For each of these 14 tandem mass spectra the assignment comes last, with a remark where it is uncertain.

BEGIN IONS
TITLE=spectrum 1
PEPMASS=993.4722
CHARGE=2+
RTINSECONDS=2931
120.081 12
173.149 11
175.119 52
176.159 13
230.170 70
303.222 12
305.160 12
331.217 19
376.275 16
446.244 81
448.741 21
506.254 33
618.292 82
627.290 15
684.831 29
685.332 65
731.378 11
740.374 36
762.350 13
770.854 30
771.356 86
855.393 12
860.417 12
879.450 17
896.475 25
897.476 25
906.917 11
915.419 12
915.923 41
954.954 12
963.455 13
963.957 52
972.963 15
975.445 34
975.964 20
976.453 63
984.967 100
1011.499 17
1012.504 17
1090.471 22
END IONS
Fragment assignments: y1 at 175.12; y5 at 627.29; y6 at 740.37; y7 at 896.48; y7^2+ at 448.74; y8 at 1011.50; y8^2+ at 506.25; y11^2+ at 684.83; y13^2+ at 770.85; b1 at 331.22; b2 at 446.24; b4 at 618.29; b5 at 731.38; b6 at 860.42; b7 at 975.45; b8 at 1090.47; y2-NH3 at 305.16; y7-NH3 at 879.45; a1 at 303.22; parent-NH3^2+ at 984.97; immonium F at 120.08; tag ion at 230.17; y7 isotope at 897.48; y8 isotope at 1012.50
Rank 1: (tmt)-TDGDIEDDRLAAM(diox)FR - 85%
Chemical formula: C79[13C]4H133N22[15N]O31S | Monoisotopic mass: 1984.9363 Da | Protein: Acetyl-CoA carboxylase 1 (Acaca, Q5SWU9) | Protein positions: 1294-1308 | Neutral mass: 1984.930 Da

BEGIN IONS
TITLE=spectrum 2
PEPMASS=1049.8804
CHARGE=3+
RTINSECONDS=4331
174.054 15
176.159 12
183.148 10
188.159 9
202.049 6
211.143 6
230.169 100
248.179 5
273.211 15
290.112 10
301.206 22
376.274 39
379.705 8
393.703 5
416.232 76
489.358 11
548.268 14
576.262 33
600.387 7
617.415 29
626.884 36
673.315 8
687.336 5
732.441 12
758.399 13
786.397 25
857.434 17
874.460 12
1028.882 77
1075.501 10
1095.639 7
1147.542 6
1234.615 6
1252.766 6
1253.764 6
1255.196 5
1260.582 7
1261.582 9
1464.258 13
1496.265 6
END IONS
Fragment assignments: y1 at 376.27; y2 at 489.36; y3 at 617.42; y4 at 732.44; y6 at 1252.77; y6^2+ at 626.88; b1 at 301.21; b2 at 416.23; b3 at 576.26; b4 at 673.32; b5 at 786.40; b6 at 857.43; b7 at 1075.50; b9 at 1260.58; y3-NH3 at 600.39; a1 at 273.21; a3 at 548.27; a5 at 758.40; internal PI-CO at 183.15; internal PI at 211.14; internal AW(diox) at 290.11; tag ion at 230.17; y6 isotope at 1253.76; b9 isotope at 1261.58
Rank 1: (tmt)-ADC(cam)PIAW(diox)ANLM(ox)LFDYK(tmt)DQLK(tmt) - 90%
Chemical formula: C134[13C]12H226N29[15N]3O40S2 | Monoisotopic mass: 3146.6389 Da | Neutral mass: 3146.619 Da

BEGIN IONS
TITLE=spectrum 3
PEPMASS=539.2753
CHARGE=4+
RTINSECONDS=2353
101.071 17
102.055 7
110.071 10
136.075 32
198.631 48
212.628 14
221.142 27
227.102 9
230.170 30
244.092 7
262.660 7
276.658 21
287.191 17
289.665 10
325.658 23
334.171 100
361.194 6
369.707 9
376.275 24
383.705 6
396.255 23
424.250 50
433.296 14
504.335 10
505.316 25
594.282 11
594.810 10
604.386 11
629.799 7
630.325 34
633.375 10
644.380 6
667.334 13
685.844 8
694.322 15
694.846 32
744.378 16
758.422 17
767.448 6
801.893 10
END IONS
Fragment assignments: nothing assigned
Rank 1: none found
Neutral mass: 2153.072 Da

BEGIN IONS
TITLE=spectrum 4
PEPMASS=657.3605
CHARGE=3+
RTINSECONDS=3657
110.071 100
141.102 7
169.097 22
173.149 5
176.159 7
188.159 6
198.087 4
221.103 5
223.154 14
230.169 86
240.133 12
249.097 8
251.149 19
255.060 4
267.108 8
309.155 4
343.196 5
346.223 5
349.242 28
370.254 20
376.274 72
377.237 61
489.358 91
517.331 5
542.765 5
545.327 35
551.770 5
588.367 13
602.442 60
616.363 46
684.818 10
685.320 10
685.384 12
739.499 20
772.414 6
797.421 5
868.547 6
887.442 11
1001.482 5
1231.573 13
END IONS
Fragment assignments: y1 at 376.27; y2 at 489.36; y3 at 602.44; y4 at 739.50; y4^2+ at 370.25; y5 at 868.55; y13^2+ at 797.42; b1 at 377.24; b3 at 545.33; b4 at 616.36; b5 at 685.38; b6 at 772.41; b7 at 887.44; b8 at 1001.48; b10 at 1231.57; b11^2+ at 684.82; a1 at 349.24; a3 at 517.33; a4 at 588.37; internal PA-CO at 141.10; internal PA at 169.10; internal HL-CO at 223.15; internal PAA at 240.13; internal EH-H2O at 249.10; internal HL at 251.15; internal EH at 267.11; internal PAAS(-h2o) at 309.16; immonium H at 110.07; tag ion at 230.17; b11^2+ isotope at 685.32
Rank 1: (tmt)-FPAAS(-h2o)SDNTEHLIK(tmt) - 70%; (tmt)-FPAASS(-h2o)DNTEHLIK(tmt) - 15%
Positional isomers that this scan does not fully resolve.
Protein: Phosphatidylinositol 3-kinase regulatory subunit alpha (Pik3r1, P26450) | Protein positions: 275-288 | Neutral mass: 1969.060 Da

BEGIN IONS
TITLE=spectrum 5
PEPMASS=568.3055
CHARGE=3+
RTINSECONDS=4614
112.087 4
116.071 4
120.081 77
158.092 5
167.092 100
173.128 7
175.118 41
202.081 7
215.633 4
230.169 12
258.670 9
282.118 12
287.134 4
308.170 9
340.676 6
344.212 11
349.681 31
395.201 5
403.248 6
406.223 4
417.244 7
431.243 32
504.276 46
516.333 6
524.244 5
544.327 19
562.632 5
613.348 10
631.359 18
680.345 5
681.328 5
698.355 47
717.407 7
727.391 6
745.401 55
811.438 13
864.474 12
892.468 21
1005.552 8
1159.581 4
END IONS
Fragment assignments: y1 at 175.12; y3 at 417.24; y4 at 504.28; y5 at 698.36; y5^2+ at 349.68; y6 at 811.44; y6^2+ at 406.22; y9 at 1159.58; y11^2+ at 680.35; b1 at 344.21; b2 at 431.24; b3 at 544.33; b4 at 631.36; b5 at 745.40; b6 at 892.47; b7 at 1005.55; y1-NH3 at 158.09; y2-NH3 at 287.13; y5-NH3 at 681.33; y5-H2O^2+ at 340.68; b4-H2O at 613.35; b5-H2O at 727.39; a2 at 403.25; a3 at 516.33; a5 at 717.41; a6 at 864.47; parent-NH3^3+ at 562.63; internal SN at 202.08; internal H(cam)S at 282.12; internal LH(cam) at 308.17; internal LH(cam)S at 395.20; internal H(cam)SLE at 524.24; immonium R-NH3 at 112.09; immonium F at 120.08; tag ion at 230.17
Rank 1: (tmt)-NSISNFLH(cam)SLER - 90%
Chemical formula: C71[13C]4H120N21[15N]O23 | Monoisotopic mass: 1701.9001 Da | Protein: Acetyl-CoA carboxylase 1 (Acaca, Q5SWU9) | Protein positions: 645-656 | Neutral mass: 1701.895 Da

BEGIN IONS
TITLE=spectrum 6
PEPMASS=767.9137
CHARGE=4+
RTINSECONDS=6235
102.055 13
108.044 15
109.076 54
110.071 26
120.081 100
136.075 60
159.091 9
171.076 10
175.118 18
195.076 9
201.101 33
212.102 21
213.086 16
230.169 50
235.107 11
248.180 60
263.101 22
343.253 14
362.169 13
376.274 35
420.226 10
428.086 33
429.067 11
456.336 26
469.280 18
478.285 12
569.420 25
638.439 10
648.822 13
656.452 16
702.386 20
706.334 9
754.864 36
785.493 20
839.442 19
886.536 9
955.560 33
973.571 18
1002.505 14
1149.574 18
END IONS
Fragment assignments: y1 at 175.12; y6 at 702.39; y7 at 839.44; y7^2+ at 420.23; y8 at 1002.51; y9 at 1149.57; y10^2+ at 648.82; y11^2+ at 706.33; y12^2+ at 754.86; b1 at 343.25; b2 at 456.34; b3 at 569.42; b4 at 656.45; b5 at 785.49; b6 at 886.54; b7 at 973.57; b4-H2O at 638.44; b7-H2O at 955.56; internal PN(deam) at 213.09; internal FD-CO at 235.11; internal FD at 263.10; internal FDV at 362.17; immonium E at 102.06; immonium H at 110.07; immonium F at 120.08; immonium Y at 136.08; tag ion at 230.17
Rank 1: (tmt)-LILSETSIFDVLPN(deam)FFYHSNQVVR - 95%
Chemical formula: C141[13C]4H219N32[15N]O40 | Monoisotopic mass: 3067.6222 Da | Protein: Acetyl-CoA carboxylase 1 (Acaca, Q5SWU9) | Protein positions: 1122-1145 | Neutral mass: 3067.626 Da

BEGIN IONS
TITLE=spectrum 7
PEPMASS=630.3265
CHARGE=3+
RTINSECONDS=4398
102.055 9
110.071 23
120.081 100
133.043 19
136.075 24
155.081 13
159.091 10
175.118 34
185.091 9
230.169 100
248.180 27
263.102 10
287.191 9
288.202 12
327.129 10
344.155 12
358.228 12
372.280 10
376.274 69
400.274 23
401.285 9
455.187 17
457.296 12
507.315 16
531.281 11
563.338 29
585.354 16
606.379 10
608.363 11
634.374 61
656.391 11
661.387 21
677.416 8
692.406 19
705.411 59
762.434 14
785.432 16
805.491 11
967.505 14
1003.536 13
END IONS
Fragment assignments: y1 at 376.27; y2 at 507.32; y3 at 608.36; y5 at 762.43; b1 at 287.19; b2 at 400.27; b3 at 563.34; b4 at 634.37; b5 at 705.41; b7 at 967.51; y4-H2O at 661.39; a2 at 372.28; a4 at 606.38; a5 at 677.42; internal T(-h2o)A at 155.08; internal FD at 263.10; immonium F at 120.08; immonium C(cam) at 133.04; immonium Y at 136.08; tag ion at 230.17
Rank 1: (tmt)-GLYAAFDC(cam)T(-h2o)ATMK(tmt) - 50%; (tmt)-GLYAAFDC(cam)TAT(-h2o)MK(tmt) - 25%
Positional isomers that this scan does not fully resolve.
Neutral mass: 1887.958 Da

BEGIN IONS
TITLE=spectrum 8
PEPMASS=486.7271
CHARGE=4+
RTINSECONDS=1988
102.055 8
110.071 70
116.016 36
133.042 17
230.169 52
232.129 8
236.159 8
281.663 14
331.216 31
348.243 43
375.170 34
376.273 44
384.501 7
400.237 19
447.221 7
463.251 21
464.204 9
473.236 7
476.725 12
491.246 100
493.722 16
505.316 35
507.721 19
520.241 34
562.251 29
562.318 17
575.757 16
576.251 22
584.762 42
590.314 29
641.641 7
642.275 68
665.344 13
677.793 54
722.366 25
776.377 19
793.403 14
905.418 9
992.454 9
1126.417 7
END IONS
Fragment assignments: nothing assigned
Rank 1: none found
Neutral mass: 1942.879 Da

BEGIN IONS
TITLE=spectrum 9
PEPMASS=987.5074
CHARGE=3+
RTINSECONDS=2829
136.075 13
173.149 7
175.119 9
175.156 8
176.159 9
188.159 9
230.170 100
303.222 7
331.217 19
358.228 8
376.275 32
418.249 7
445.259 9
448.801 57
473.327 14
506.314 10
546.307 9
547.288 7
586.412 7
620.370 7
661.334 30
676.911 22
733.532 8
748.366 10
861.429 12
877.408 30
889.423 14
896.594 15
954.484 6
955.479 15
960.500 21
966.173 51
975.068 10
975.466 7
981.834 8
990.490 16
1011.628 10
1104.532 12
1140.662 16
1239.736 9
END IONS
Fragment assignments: y1 at 376.28; y2 at 733.53; y3 at 896.59; y3^2+ at 448.80; y4 at 1011.63; y4^2+ at 506.31; y5 at 1140.66; y6 at 1239.74; y6^2+ at 620.37; y7^2+ at 676.91; b1 at 331.22; b2 at 418.25; b3 at 546.31; b4 at 661.33; b5 at 748.37; b6 at 877.41; b7 at 990.49; b8 at 1104.53; a1 at 303.22; parent-CH4SO^3+ at 966.17; parent-NH3^3+ at 981.83; immonium Y at 136.08; tag ion at 230.17
Rank 1: (tmt)-TSQN(deam)SELNNM(ox)QDLVEDYK(tmt)K(tmt) - 85%; (tmt)-TSQ(deam)NSELNNM(ox)QDLVEDYK(tmt)K(tmt) - 15%
Positional isomers that this scan does not fully resolve.
Chemical formula: C117[13C]12H209N28[15N]3O45S | Monoisotopic mass: 2959.5053 Da | Protein: Keratin, type II cytoskeletal 2 epidermal (KRT2, P35908) | Protein positions: 248-266 | Neutral mass: 2959.500 Da

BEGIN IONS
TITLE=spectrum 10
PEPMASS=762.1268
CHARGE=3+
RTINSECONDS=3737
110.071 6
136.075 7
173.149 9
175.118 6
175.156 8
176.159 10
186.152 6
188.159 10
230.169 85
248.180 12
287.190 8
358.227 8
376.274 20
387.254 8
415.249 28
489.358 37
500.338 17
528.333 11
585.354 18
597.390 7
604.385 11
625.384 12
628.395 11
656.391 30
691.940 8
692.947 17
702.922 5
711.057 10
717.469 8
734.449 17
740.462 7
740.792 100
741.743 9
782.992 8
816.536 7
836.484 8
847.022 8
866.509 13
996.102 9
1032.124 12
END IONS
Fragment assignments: nothing assigned
Rank 1: no confident match
Neutral mass: 2283.359 Da

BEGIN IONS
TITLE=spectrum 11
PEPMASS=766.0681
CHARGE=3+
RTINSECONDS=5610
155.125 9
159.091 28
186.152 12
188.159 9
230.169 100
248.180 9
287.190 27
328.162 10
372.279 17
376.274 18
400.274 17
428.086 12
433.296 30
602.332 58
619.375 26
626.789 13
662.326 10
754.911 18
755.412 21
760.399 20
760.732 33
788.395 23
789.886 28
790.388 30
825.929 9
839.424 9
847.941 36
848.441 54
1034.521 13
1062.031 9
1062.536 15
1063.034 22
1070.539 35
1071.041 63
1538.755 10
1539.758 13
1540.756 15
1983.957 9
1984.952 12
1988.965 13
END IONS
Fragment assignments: nothing assigned
Rank 1: unassigned
Neutral mass: 2295.182 Da

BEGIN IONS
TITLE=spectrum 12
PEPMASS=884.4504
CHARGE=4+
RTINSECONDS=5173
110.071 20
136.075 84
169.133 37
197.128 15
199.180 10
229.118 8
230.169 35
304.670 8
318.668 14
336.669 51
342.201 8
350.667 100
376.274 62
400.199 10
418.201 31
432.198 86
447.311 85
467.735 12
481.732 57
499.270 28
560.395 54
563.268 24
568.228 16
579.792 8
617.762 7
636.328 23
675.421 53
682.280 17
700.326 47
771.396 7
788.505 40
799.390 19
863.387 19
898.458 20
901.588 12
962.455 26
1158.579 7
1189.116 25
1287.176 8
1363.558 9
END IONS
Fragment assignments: y1 at 376.27; y2 at 447.31; y3 at 560.40; y4 at 675.42; y5 at 788.51; y6 at 901.59; y20^2+ at 1189.12; y22^2+ at 1287.18; b3 at 563.27; b4 at 700.33; b4^2+ at 350.67; b5 at 863.39; b5^2+ at 432.20; b6 at 962.46; b6^2+ at 481.73; b8 at 1158.58; b8^2+ at 579.79; b3-CH4SO at 499.27; b4-CH4SO at 636.33; b5-CH4SO at 799.39; b6-CH4SO at 898.46; internal VP-CO at 169.13; internal VP at 197.13; internal LD at 229.12; internal ILD at 342.20; internal HYV at 400.20; immonium H at 110.07; immonium Y at 136.08; tag ion at 230.17
Rank 1: (tmt)-M(ox)ADHYVPVPGGPNNNNYANVELILDIAK(tmt) and a sodium ion in place of a proton (+21.982 Da), position not fixed by the fragments - 40%
Neutral mass: 3533.772 Da

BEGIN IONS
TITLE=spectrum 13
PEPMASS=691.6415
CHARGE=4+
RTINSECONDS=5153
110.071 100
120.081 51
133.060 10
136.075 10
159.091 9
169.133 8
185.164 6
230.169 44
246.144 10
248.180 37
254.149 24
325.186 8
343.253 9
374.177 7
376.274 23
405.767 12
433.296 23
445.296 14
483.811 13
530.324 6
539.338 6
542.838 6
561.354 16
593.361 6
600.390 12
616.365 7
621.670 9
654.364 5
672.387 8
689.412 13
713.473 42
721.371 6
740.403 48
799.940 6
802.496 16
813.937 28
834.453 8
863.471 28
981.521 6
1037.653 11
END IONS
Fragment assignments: nothing assigned
Rank 1: not identified
Neutral mass: 2762.537 Da

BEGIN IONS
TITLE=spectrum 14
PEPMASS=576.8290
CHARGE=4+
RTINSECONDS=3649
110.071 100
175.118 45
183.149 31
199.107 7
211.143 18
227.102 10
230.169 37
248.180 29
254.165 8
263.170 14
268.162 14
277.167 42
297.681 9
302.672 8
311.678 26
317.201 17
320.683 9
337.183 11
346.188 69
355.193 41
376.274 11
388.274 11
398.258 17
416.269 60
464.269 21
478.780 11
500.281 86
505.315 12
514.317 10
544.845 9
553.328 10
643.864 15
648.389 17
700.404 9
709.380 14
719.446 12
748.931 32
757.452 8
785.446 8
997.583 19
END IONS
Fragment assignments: y1 at 175.12; y4 at 500.28; y9^2+ at 643.86; y10^2+ at 700.40; y11^2+ at 748.93; b1 at 317.20; b2 at 416.27; b3 at 553.33; b3^2+ at 277.17; b4^2+ at 311.68; b5 at 709.38; b5^2+ at 355.19; b2-H2O at 398.26; b3-H2O^2+ at 268.16; b4-H2O^2+ at 302.67; b5-H2O^2+ at 346.19; a2 at 388.27; internal PL-CO at 183.15; internal PL at 211.14; immonium H at 110.07; tag ion at 230.17
Rank 1: (tmt)-SVHS(-h2o)SVPLLNSK(tmt)DPIDR - 55%; (tmt)-SVHSS(-h2o)VPLLNSK(tmt)DPIDR - 30%
Positional isomers that this scan does not fully resolve.
Protein: Acetyl-CoA carboxylase 1 (Acaca, Q5SWU9) | Protein positions: 1904-1920 | Neutral mass: 2303.287 Da

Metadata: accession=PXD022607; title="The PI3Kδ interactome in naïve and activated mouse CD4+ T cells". Organism of origin: Mus musculus. The sample: material: CD4+ T cell blasts; extract: streptavidin affinity purification; mixed: p110δ-AviTag vs control pull-down, unstimulated vs TCR-stimulated. Digestion enzyme: trypsin. Mass spectrometer: Q Exactive Plus. Fragmentation method: HCD.